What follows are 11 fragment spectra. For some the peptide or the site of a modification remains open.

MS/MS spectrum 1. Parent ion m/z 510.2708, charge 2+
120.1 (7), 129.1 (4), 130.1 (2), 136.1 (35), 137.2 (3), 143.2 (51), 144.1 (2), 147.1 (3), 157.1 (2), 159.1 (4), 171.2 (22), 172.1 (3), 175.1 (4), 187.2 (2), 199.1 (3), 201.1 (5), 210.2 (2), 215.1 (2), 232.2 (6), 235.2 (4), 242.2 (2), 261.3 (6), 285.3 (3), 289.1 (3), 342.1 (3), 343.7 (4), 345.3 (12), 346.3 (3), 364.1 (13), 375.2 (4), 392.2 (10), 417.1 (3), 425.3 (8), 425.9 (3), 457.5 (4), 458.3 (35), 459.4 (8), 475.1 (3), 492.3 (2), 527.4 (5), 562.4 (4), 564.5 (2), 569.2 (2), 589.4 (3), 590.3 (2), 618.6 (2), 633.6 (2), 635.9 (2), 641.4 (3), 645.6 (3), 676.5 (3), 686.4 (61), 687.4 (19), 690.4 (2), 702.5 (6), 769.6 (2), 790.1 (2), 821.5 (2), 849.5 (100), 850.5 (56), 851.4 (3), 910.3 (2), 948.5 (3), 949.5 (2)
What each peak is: 136.1 -> immonium Y, 143.2 -> a2, 157.1 -> y1-H2O, 171.2 -> b2, 175.1 -> y1, 215.1 -> y2-NH3, 232.2 -> y2, 343.7 -> y5²⁺, 345.3 -> y3, 425.3 -> y6²⁺, 458.3 -> y4, 459.4 -> y4 M+1, 562.4 -> b4, 686.4 -> y5, 687.4 -> y5 M+1, 849.5 -> y6, 850.5 -> y6 M+1, 948.5 -> y7, 949.5 -> y7 M+1
Candidate: AVYC[+125.0477]IIGR (0.90)

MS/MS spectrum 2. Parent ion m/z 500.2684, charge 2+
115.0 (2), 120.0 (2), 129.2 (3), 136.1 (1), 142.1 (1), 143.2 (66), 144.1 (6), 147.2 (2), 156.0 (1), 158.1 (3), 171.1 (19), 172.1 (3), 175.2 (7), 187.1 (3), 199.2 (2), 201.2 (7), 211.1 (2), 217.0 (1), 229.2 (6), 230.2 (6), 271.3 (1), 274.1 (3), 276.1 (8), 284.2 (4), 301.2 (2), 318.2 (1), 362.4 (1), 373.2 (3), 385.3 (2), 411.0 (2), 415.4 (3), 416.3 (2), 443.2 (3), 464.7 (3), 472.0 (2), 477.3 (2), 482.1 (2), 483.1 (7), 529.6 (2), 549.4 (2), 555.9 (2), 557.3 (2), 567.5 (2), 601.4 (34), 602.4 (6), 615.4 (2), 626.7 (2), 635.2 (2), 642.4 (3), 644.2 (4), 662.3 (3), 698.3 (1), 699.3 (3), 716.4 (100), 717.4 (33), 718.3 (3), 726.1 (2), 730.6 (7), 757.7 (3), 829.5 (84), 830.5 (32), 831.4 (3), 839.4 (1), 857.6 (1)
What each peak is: 143.2 -> a2, 158.1 -> y1-NH3, 171.1 -> b2, 175.2 -> y1, 274.1 -> y2, 284.2 -> b3, 373.2 -> y3, 415.4 -> y6²⁺, 601.4 -> y4, 602.4 -> y4 M+1, 699.3 -> y5-NH3, 716.4 -> y5, 717.4 -> y5 M+1, 829.5 -> y6, 830.5 -> y6 M+1
Candidate: GIIDC[+125.0477]VVR (0.90)

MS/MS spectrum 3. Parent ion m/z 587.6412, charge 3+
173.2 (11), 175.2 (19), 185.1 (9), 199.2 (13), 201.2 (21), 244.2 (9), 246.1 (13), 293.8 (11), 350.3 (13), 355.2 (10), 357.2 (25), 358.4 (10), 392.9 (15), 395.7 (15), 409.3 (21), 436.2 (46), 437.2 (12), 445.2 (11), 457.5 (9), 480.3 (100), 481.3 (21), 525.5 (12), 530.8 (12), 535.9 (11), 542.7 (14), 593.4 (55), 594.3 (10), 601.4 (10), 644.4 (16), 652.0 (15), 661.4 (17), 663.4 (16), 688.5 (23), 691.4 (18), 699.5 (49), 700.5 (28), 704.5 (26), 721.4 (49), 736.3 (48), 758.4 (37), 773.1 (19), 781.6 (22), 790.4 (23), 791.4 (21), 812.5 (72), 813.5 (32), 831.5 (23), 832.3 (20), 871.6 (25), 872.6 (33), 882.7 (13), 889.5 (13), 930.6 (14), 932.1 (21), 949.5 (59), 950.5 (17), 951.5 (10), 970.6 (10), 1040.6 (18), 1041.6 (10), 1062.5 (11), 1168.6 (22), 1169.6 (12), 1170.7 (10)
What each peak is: 173.2 -> a2, 175.2 -> y1, 201.2 -> b2, 246.1 -> y2, 293.8 -> b5²⁺, 350.3 -> b6²⁺, 409.3 -> y3, 480.3 -> y4, 481.3 -> y4 M+1, 593.4 -> y5, 594.3 -> y5 M+1, 699.5 -> b6, 700.5 -> b6 M+1, 721.4 -> y6, 758.4 -> b12²⁺, 812.5 -> b7, 813.5 -> b7 M+1, 831.5 -> y13²⁺, 949.5 -> y7, 950.5 -> y7 M+1, 1040.6 -> b8, 1041.6 -> b8 M+1, 1062.5 -> y8, 1168.6 -> b9, 1169.6 -> b9 M+1
Candidate: VTNRDIIC[+125.0477]QIAYAR (0.90)

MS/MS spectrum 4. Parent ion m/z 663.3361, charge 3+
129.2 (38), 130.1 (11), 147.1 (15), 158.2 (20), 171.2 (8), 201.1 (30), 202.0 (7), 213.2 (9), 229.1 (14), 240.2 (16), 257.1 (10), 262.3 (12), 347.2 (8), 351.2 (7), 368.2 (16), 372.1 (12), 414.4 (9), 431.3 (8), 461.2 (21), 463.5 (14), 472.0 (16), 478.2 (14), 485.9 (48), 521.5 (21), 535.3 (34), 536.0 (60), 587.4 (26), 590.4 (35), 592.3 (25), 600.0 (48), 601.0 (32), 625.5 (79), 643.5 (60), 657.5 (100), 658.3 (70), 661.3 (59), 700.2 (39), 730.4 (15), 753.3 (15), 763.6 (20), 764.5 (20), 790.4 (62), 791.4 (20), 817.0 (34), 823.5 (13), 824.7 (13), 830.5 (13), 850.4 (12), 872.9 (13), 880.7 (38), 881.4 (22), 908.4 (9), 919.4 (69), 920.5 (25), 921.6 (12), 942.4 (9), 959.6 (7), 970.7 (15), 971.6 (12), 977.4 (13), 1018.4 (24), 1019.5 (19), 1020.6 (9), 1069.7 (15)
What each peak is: 129.2 -> y1-H2O, 147.1 -> y1, 201.1 -> y2-NH3, 485.9 -> b8²⁺, 535.3 -> b9²⁺, 592.3 -> b11²⁺, 657.5 -> precursor-H2O³⁺, 658.3 -> y15²⁺, 730.4 -> y8-H2O, 850.4 -> b17²⁺, 919.4 -> y11, 920.5 -> y11 M+1, 970.7 -> b8, 1018.4 -> y12, 1019.5 -> y12 M+1, 1069.7 -> b9
Candidate: SNKC[+125.0477]DVVVVGGGISGMAAAK (0.75) or anything else (0.25)

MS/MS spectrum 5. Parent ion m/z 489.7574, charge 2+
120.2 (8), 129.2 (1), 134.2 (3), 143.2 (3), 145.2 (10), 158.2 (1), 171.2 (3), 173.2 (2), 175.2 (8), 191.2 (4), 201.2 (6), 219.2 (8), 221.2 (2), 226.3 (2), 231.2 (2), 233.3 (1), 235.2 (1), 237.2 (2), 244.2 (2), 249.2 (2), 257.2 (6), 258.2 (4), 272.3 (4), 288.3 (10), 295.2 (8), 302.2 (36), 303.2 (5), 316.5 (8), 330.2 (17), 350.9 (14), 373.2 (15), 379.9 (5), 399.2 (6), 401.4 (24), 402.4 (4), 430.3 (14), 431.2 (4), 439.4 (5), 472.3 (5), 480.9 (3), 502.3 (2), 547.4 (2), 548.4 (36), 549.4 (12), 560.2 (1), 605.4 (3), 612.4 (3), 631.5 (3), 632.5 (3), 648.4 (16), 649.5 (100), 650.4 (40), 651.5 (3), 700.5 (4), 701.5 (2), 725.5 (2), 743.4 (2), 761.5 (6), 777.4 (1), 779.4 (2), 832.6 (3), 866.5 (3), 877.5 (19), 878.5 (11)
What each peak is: 120.2 -> immonium F, 175.2 -> y1, 288.3 -> y2, 302.2 -> a2, 330.2 -> b2, 401.4 -> y3, 402.4 -> y3 M+1, 430.3 -> y6-H2O²⁺, 431.2 -> b3, 439.4 -> y6²⁺, 480.9 -> precursor-H2O²⁺, 548.4 -> y4, 549.4 -> y4 M+1, 631.5 -> y5-H2O, 632.5 -> y5-NH3, 649.5 -> y5, 650.4 -> y5 M+1, 877.5 -> y6, 878.5 -> y6 M+1
Candidate: TC[+125.0477]TFILR (0.90)

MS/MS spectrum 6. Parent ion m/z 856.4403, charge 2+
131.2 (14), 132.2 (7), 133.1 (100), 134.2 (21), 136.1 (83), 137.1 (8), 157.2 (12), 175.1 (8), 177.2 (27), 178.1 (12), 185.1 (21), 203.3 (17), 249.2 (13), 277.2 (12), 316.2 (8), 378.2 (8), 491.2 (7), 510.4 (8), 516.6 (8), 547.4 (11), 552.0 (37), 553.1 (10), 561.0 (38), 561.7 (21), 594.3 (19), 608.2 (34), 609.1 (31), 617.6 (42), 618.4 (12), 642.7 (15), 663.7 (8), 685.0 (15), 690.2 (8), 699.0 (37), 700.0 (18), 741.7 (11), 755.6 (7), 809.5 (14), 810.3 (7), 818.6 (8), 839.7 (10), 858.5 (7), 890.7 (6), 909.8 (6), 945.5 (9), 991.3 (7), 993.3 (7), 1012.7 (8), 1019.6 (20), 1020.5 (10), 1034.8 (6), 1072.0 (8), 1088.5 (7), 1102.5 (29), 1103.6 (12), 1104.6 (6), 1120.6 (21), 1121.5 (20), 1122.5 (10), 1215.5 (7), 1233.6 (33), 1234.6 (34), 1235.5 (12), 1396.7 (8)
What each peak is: 132.2 -> y1, 136.1 -> immonium Y, 157.2 -> a2, 185.1 -> b2, 203.3 -> y2, 316.2 -> y3, 510.4 -> b9²⁺, 561.0 -> b10²⁺, 617.6 -> b11²⁺, 699.0 -> b12²⁺, 809.5 -> b7, 810.3 -> b7 M+1, 1019.6 -> b9, 1020.5 -> b9 M+1, 1102.5 -> b10-H2O, 1103.6 -> b10-H2O M+1, 1120.6 -> b10, 1215.5 -> b11-H2O, 1233.6 -> b11, 1396.7 -> b12
Candidate: ALGSDHC[+125.0477]PITLYLAL (0.90)

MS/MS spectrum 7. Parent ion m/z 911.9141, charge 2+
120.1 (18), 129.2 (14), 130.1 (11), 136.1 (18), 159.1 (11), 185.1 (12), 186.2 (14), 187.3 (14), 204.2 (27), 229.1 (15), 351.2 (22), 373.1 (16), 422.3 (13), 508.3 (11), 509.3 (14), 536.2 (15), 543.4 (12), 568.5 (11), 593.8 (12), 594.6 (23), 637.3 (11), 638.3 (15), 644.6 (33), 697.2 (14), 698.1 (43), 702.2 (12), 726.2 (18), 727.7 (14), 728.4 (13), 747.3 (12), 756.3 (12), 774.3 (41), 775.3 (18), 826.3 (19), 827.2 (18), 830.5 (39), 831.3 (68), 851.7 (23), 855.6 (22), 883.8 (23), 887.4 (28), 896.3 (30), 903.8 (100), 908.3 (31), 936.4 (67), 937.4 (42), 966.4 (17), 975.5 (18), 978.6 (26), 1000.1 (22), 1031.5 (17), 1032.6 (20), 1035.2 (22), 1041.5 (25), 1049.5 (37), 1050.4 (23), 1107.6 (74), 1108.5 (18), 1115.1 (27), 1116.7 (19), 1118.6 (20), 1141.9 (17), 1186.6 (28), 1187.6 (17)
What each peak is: 120.1 -> immonium F, 129.2 -> y1-H2O, 136.1 -> immonium Y, 204.2 -> y2, 351.2 -> y3, 373.1 -> b3, 422.3 -> y4, 508.3 -> a4, 509.3 -> y5, 536.2 -> b4, 593.8 -> y11²⁺ or b9²⁺, 637.3 -> b5 or y7, 644.6 -> y12²⁺, 756.3 -> b6-H2O, 774.3 -> b6, 775.3 -> b6 M+1, 887.4 -> b7, 903.8 -> precursor-NH3²⁺, 936.4 -> y9, 937.4 -> y9 M+1, 1031.5 -> y10-H2O, 1049.5 -> y10, 1050.4 -> y10 M+1, 1186.6 -> y11, 1187.6 -> y11 M+1
Candidate: [-17.0265]-QFNYTHIC[+125.0477]AGASAFGK (0.90)

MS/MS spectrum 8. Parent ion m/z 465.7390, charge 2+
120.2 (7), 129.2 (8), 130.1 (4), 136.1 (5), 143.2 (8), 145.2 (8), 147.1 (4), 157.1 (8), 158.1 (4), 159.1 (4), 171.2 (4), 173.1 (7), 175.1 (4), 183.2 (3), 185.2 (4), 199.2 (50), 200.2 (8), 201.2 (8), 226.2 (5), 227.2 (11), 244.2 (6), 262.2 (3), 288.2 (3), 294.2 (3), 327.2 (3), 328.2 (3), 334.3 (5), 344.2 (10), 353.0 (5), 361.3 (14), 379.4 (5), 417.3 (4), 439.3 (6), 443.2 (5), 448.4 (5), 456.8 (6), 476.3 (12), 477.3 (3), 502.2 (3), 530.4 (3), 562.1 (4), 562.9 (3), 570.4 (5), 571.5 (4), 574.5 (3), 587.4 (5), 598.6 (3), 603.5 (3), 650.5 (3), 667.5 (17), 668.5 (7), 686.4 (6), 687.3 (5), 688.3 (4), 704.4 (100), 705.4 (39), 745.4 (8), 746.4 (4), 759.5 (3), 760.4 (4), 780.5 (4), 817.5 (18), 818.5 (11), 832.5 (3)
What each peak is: 157.1 -> y1-H2O, 175.1 -> y1, 199.2 -> a2, 227.2 -> b2, 244.2 -> y2-H2O, 262.2 -> y2, 361.3 -> y3, 476.3 -> y4, 477.3 -> y4 M+1, 570.4 -> b4, 686.4 -> y5-H2O, 704.4 -> y5, 705.4 -> y5 M+1, 817.5 -> y6, 818.5 -> y6 M+1
Candidate: LIC[+125.0477]DVSR (0.90)

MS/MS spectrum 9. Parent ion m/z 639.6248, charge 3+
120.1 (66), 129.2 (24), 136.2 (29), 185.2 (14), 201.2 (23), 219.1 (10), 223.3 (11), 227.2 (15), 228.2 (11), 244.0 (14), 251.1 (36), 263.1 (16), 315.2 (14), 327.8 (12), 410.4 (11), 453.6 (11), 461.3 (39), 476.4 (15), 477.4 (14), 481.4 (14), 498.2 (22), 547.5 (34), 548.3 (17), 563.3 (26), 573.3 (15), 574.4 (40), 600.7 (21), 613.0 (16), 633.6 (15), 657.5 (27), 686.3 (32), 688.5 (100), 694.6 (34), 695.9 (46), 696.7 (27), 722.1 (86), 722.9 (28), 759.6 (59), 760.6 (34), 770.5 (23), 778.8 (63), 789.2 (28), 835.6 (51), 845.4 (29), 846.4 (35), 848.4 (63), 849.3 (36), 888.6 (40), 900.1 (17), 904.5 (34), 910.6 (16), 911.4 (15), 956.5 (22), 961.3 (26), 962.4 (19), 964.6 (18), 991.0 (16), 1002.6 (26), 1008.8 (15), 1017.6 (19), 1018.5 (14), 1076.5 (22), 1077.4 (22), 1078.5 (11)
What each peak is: 120.1 -> immonium F, 223.3 -> a2, 251.1 -> b2, 476.4 -> b5, 481.4 -> y7²⁺, 547.5 -> b6, 694.6 -> b7, 848.4 -> y6, 849.3 -> y6 M+1, 956.5 -> b9, 1076.5 -> y8
Candidate: HIPGAAFFDIDQC[+125.0477]SDR (0.90)

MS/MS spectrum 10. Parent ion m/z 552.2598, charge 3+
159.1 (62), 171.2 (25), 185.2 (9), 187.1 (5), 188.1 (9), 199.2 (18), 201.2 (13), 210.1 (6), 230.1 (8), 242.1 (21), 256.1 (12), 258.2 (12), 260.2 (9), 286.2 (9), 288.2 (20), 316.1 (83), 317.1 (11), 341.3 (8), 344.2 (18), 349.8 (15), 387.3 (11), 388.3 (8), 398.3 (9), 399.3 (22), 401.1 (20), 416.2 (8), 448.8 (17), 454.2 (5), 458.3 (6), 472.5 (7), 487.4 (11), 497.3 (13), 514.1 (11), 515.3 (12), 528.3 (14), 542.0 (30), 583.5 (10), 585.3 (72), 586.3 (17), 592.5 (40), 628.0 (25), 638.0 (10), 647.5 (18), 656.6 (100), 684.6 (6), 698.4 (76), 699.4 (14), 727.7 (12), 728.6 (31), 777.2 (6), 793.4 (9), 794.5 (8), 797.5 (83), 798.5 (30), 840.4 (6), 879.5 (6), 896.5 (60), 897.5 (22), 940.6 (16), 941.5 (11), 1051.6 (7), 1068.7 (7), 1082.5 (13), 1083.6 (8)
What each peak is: 159.1 -> immonium W, 286.2 -> y2-H2O, 316.1 -> a2, 344.2 -> b2, 349.8 -> y6²⁺, 399.3 -> y7²⁺, 401.1 -> b3, 448.8 -> y8²⁺, 454.2 -> b4-H2O, 514.1 -> y13³⁺, 528.3 -> y4, 542.0 -> y9²⁺, 583.5 -> y10-H2O²⁺, 585.3 -> y5, 586.3 -> y5 M+1, 592.5 -> y10²⁺, 628.0 -> y11²⁺, 647.5 -> y12-H2O²⁺, 656.6 -> y12²⁺, 698.4 -> y6, 699.4 -> y6 M+1, 797.5 -> y7, 798.5 -> y7 M+1, 840.4 -> b7-H2O, 879.5 -> y8-NH3, 896.5 -> y8, 897.5 -> y8 M+1, 1082.5 -> y9, 1083.6 -> y9 M+1
Candidate: DC[+125.0477]GATWVVLGHSER (0.90)

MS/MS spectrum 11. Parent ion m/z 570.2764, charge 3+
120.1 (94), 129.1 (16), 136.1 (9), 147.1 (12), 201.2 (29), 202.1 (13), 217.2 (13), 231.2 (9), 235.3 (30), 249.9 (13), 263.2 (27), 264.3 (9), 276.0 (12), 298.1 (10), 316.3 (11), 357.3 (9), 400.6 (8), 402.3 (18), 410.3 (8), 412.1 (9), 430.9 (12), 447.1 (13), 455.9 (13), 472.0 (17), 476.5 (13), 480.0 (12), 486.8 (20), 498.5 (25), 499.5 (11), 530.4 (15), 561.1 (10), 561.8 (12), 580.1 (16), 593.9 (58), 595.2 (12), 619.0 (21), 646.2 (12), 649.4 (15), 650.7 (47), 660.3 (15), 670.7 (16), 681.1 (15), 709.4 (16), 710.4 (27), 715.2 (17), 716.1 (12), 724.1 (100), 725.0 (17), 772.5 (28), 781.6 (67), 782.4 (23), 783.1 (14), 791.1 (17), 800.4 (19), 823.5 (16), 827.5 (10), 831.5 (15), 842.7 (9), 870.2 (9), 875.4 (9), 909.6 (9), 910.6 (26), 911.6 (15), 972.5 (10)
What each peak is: 120.1 -> immonium F, 129.1 -> y1-H2O, 136.1 -> immonium Y, 147.1 -> y1, 235.3 -> a2, 263.2 -> b2, 402.3 -> y4, 410.3 -> b3, 480.0 -> y8²⁺, 530.4 -> y5, 593.9 -> y9²⁺, 650.7 -> y10²⁺, 724.1 -> y11²⁺, 781.6 -> y12²⁺
Candidate: FDFLC[+125.0477]QYHKPASK (0.90)

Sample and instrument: Taxonomy: Homo sapiens. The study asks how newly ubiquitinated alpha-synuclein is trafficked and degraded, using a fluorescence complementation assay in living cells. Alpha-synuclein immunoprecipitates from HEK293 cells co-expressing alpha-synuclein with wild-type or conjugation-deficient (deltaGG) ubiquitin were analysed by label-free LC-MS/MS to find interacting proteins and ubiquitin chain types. Protease for the digest: trypsin. Fragment tolerance: 0.5 m/z.